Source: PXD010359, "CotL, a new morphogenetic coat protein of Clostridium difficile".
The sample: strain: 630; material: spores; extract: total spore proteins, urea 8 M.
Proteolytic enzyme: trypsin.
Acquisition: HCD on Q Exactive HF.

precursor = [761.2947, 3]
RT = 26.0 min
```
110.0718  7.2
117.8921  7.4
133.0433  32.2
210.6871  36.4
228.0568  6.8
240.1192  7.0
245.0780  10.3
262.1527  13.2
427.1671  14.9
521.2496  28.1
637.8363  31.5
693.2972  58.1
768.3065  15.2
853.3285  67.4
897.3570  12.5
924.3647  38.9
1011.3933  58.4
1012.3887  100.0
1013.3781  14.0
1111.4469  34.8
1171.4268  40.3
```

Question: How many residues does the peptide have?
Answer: Peptide length = 19 residues.

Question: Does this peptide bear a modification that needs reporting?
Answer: Yes. Present: carbamidomethylation on C4, carbamidomethylation on C10, carbamidomethylation on C13 and carbamidomethylation on C16.

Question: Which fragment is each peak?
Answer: 262.1527 y(2) +SR, 521.2496 y(4) +C[Carbamidomethyl]V, 693.2972 y(6) +GD, 853.3285 y(7) +C[Carbamidomethyl], 427.1671 y(7)++, 924.3647 y(8) +A, 1011.3933 y(9) +S, 1171.4268 y(10) +C[Carbamidomethyl], 768.3065 b(6), 897.3570 b(7) +E, 1111.4469 b(9) +DV, 245.0780 ED internal, 110.0718 Imm-H, 133.0433 Imm-C(cam)

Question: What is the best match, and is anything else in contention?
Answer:
1. HINC[Carbamidomethyl]NEEDVC[Carbamidomethyl]SAC[Carbamidomethyl]GDC[Carbamidomethyl]VSR | almost certain

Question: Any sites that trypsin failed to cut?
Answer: No, none.